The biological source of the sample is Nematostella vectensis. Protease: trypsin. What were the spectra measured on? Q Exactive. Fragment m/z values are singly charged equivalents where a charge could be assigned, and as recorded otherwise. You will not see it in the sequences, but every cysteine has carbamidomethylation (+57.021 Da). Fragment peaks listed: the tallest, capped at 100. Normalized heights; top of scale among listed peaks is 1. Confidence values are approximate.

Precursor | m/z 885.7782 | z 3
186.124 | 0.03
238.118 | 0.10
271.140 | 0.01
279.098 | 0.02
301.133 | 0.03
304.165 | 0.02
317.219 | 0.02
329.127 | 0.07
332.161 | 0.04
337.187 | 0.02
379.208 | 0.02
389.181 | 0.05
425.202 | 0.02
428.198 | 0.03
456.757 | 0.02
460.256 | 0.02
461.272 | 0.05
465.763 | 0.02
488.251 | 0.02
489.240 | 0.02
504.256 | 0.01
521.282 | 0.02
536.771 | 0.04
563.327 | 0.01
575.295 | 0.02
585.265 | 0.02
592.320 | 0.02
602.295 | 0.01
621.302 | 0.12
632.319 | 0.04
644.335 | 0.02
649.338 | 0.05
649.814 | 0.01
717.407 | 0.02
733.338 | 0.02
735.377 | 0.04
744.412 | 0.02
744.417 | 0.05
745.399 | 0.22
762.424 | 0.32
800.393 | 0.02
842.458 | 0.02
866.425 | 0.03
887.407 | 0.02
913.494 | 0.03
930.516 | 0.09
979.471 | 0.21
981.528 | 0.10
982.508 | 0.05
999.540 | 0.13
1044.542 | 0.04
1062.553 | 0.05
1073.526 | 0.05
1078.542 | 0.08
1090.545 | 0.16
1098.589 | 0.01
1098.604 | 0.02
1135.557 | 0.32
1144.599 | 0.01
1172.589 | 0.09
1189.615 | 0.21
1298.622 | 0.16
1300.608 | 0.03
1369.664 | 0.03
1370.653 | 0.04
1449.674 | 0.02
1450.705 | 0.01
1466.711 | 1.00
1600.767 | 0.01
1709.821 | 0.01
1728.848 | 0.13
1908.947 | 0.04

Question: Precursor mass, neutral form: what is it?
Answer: 2654.313 Da [(m/z − 1.00728) × 3].

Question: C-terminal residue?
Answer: Lysine (K)

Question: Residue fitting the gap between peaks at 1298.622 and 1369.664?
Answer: The peaks are 71.042 apart, matching alanine (A) with residue mass 71.037.

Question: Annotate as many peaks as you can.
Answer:
317.219	y3
461.272	y5
621.302	y6
979.471	y9
1078.542	y10
1135.557	y11
1298.622	y12
649.814	y12 2+
1369.664	y13
1466.711	y14
271.140	b3
521.282	b5
592.320	b6
649.338	b7
762.424	b8
930.516	b10
465.763	b10 2+
1090.545	b11
1189.615	b12
1449.674	y14-NH3
504.256	b5-NH3
575.295	b6-NH3
632.319	b7-NH3
744.417	b8-H2O
745.399	b8-NH3
842.458	b9-NH3
913.494	b10-NH3
456.757	b10-H2O 2+
1073.526	b11-NH3
536.771	b11-H2O 2+
1172.589	b12-NH3
1062.553	a11
329.127	internal-PAC
332.161	internal-PAY
379.208	internal-IHAG
389.181	internal-PAYG
428.198	internal-PACV
488.251	internal-PAYGV
602.295	internal-PAYGVN

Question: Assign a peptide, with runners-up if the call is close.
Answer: QAAIHAGIPACVPAYGVNMLCGSGLK
Estimated confidence: 0.99
Lower-ranked matches: nothing close

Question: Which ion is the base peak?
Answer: m/z 1466.711 is due to y14, that is, the last 14 residues (PAYGVNMLCGSGLK), charge 1+.